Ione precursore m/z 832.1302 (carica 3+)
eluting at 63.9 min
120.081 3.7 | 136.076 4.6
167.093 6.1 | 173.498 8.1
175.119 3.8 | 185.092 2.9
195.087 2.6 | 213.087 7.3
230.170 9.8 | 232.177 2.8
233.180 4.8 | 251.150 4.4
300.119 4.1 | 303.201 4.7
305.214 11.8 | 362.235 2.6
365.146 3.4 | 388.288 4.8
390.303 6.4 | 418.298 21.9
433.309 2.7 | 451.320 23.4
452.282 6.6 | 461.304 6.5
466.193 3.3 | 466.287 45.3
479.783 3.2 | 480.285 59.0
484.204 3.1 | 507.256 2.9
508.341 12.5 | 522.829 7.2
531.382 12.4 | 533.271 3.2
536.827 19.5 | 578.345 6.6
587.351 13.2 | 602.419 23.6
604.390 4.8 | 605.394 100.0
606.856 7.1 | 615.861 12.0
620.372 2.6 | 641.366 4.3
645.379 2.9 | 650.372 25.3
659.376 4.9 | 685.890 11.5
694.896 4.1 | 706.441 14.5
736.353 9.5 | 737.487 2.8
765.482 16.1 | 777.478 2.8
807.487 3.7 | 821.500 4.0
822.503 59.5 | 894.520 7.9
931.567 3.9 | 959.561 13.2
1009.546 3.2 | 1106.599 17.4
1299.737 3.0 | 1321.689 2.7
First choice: (tmtpro)-LIAYGHLTGSAPDSTTPGK(tmtpro) 99%
PTMs: a TMTpro tag on the N-terminus and a TMTpro tag on K19
Mass error: -1.5 ppm
Explained intensity: 78%
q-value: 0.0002
Neutral mass: 2493.369 Da
Peak assignments: 451.32 = y1, 508.34 = y2, 605.39 = y3, 303.20 = y3^2+, 706.44 = y4, 807.49 = y5, 894.52 = y6, 1009.55 = y7, 1106.60 = y8, 1321.69 = y11, 418.30 = b1, 531.38 = b2, 602.42 = b3, 765.48 = b4, 822.50 = b5, 959.56 = b6, 480.29 = b6^2+, 536.83 = b7^2+, 587.35 = b8^2+, 615.86 = b9^2+, 659.38 = b10^2+, 694.90 = b11^2+, 433.31 = y1-18, 578.35 = b8-18^2+, 606.86 = b9-18^2+, 1299.74 = b10-18, 650.37 = b10-18^2+, 685.89 = b11-18^2+, 390.30 = a1, 737.49 = a4, 931.57 = a6, 167.09 = internal GH-28, 185.09 = internal PD-28, 195.09 = internal GH, 213.09 = internal PD, 251.15 = internal HL, 300.12 = internal PDS, 136.08 = immonium Y, 305.21 = whole tag

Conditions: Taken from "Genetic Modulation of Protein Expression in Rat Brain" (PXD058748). The sample originates from Rattus norvegicus. Conditions of this sample: material: whole brain. Protease: trypsin. Fragmentation: HCD; instrument: Orbitrap Fusion.